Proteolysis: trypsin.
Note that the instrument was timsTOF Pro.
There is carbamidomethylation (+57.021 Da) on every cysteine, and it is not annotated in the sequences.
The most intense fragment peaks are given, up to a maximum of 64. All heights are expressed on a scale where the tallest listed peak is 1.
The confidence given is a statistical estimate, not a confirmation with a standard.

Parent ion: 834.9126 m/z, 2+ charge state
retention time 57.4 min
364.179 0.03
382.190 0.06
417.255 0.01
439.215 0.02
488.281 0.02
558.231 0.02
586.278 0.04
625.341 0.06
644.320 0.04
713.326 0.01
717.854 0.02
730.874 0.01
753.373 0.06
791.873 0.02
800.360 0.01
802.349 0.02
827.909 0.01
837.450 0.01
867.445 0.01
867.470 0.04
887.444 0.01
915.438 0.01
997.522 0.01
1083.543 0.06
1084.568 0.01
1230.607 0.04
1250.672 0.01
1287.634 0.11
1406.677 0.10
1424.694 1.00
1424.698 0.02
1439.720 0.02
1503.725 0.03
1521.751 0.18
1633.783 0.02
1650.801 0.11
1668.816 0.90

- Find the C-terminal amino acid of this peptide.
  Arginine, written R.

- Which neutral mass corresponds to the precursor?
  With 1.00728 as the proton mass, (m/z − 1.00728) × 2 = 1667.811 Da.

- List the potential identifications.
  FPHGYAELEHALER
Probability: 0.99

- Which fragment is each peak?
  b3-H2O 364.179, b3 382.190, b4 439.215, y4 488.281, y5 625.341, y11++ 644.320, b7 802.349, y7 867.470, a8 887.444, b8 915.438, y10 1230.607, y11 1287.634, y12-H2O 1406.677, y12 1424.694, y13-H2O 1503.725, y13 1521.751, parent 1668.816

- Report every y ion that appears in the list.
  y4, y5, y7, y10, y11, y12 and y13.